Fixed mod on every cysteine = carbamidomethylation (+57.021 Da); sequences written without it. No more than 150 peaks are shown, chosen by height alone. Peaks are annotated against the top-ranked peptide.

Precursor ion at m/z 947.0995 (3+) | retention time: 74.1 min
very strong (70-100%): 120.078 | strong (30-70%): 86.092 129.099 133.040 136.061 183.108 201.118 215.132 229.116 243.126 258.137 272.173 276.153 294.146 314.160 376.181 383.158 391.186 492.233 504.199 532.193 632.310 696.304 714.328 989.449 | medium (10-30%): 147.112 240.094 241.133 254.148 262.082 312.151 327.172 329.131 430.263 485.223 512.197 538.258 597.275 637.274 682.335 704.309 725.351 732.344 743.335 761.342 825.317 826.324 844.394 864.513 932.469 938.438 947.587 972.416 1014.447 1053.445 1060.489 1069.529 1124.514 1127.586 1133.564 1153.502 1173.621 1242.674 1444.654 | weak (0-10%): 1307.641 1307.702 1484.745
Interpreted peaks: 147.112 [y1 +K], 276.153 [y2 +E], 391.186 [y3 +D], 492.233 [y4 +T], 696.304 [y6 +GM[Oxidation]], 825.317 [y7 +E], 938.438 [y8 +I], 1053.445 [y9 +D], 1124.514 [y10 +A], 258.137 [y2-H2O], 761.342 [y7-CH4SO], 989.449 [y9-CH4SO], 1060.489 [y10-CH4SO], 129.099 [a2]
Suggested sequence: GVCTLEDLAEQGVDDLADIEGM[Oxidation]TDEK
Probability correct: 90%
Chemical formula: C115H187N29O50S2; Monoisotopic mass: 2838.2423 Da; Precursor mass error: +12.1 ppm; Matched intensity: 24%; Cleavages seen: 9 of 25; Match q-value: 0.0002

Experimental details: Protease used: trypsin.